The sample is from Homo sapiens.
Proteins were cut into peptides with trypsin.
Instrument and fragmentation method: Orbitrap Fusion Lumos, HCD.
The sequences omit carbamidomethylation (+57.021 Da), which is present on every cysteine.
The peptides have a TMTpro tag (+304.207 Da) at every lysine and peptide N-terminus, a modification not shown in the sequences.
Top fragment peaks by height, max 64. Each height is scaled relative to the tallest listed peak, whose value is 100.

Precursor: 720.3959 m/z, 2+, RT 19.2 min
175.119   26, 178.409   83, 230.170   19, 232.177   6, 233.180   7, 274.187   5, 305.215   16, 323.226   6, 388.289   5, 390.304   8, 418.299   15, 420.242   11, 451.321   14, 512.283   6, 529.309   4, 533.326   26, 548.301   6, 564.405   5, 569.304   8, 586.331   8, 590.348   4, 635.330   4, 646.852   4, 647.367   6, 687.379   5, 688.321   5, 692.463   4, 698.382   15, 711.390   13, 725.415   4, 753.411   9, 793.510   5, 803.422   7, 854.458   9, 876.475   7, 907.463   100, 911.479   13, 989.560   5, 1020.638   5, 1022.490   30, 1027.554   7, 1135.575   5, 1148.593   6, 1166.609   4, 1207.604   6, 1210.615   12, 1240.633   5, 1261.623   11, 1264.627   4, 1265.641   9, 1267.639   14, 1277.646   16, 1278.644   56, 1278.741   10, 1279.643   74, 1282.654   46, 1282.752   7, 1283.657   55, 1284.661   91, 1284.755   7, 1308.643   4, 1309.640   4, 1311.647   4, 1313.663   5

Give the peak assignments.
907.463 y9 | 1022.490 y10 | 175.119 y1 | 533.326 b2 | 305.215 cleaved tag | 418.299 b1 | 911.479 b6 | 711.390 precursor-H2O++ | 753.411 b4 | 854.458 b5 | 390.304 a1 | 586.331 y6 | 569.304 y6-NH3 | 512.283 y5-NH3 | 1148.593 b9-H2O | 274.187 y2 | 687.379 y7 | 590.348 b3 | 529.309 y5 | 1166.609 b9 | 725.415 a4

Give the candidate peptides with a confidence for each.
IN[+0.9840]GYTGPGTVR (almost certain)

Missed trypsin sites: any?
None present.

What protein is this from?
Transcription factor p65 (RELA, Q04206), residues 63 to 73.

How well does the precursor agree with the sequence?
Error in ppm: +2.2 (calculated m/z 720.3943).

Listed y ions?
y1, y2, y5, y6, y7, y9 and y10.